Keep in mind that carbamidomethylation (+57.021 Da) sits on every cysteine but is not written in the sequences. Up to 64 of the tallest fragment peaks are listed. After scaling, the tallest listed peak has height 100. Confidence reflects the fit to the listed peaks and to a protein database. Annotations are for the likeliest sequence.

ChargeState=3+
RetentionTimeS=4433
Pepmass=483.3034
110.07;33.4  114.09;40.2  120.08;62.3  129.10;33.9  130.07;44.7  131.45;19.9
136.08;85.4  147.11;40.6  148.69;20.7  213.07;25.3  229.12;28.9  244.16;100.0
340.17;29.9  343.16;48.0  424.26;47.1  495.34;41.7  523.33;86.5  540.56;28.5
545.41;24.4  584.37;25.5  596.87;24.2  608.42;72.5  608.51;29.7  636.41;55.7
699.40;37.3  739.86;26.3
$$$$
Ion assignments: y1 147.11; y2 244.16; y6 699.40; b4 424.26; b5 523.33; b6 636.41; y1-18 129.10; a5 495.34; a6 608.42; internal DIN 343.16
Matches:
1. RPGLVLLDINLPK | firm, 99%
Monoisotopic mass: 1446.8922 Da
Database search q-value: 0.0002
Observed mass: 1446.888 Da

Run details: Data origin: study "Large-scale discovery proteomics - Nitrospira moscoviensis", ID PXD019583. The sample comes from Nitrospira moscoviensis. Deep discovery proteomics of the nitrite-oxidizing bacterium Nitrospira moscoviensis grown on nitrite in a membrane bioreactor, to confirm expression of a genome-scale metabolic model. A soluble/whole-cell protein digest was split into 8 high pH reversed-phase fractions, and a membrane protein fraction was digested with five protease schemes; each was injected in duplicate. Experimental condition: run type: fraction series; strain: M-1; genome: NZ_CP011801.1; material: cells; medium: NOB mineral salts medium with nitrite; setting: membrane bioreactor, steady state; extract: soluble protein fraction, high pH reversed-phase fractionated; fraction: high pH fraction 7. The digest was prepared with trypsin. Mass spectrometer: Q Exactive.